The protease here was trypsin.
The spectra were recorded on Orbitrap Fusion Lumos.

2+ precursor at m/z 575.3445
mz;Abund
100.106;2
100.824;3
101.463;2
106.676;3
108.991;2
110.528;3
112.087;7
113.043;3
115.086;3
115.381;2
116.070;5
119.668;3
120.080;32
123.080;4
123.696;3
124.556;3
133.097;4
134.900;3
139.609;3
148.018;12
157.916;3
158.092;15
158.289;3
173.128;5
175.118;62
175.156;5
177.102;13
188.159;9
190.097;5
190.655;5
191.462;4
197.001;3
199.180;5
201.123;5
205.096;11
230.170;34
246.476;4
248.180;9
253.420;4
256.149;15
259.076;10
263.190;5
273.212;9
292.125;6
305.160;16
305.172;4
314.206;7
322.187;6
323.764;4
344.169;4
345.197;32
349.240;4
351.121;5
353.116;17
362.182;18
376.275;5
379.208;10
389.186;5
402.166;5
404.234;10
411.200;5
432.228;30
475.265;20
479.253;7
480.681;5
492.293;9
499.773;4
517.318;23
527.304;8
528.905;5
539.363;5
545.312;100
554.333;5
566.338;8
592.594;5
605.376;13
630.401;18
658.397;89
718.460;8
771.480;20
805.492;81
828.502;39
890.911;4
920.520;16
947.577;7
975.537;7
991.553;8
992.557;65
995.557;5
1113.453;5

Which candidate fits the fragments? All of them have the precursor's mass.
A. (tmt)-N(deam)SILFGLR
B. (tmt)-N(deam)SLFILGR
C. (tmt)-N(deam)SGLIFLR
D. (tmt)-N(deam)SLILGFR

(tmt)-N(deam)SLILGFR, candidate D. In terms of matched b and y ions, the counts are 9 for A, 7 for B, 5 for C and 13 for D.

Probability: 99%
Marked peaks:
- imm. R-NH3, 112.087
- imm. F, 120.080
- y1-NH3, 158.092
- int. SL-CO, 173.128
- y1, 175.118
- int. GF-CO, 177.102
- int. SL, 201.123
- int. GF, 205.096
- whole tag, 230.170
- y2-NH3, 305.160
- int. SLI, 314.206
- y2, 322.187
- b1, 345.197
- y3-NH3, 362.182
- y3, 379.208
- a2, 404.234
- b2, 432.228
- y4-NH3, 475.265
- y4, 492.293
- a3, 517.318
- b3-H2O, 527.304
- b3, 545.312
- precursor-H2O 2+, 566.338
- y5, 605.376
- a4, 630.401
- b4, 658.397
- y6, 718.460
- b5, 771.480
- y7, 805.492
- b6, 828.502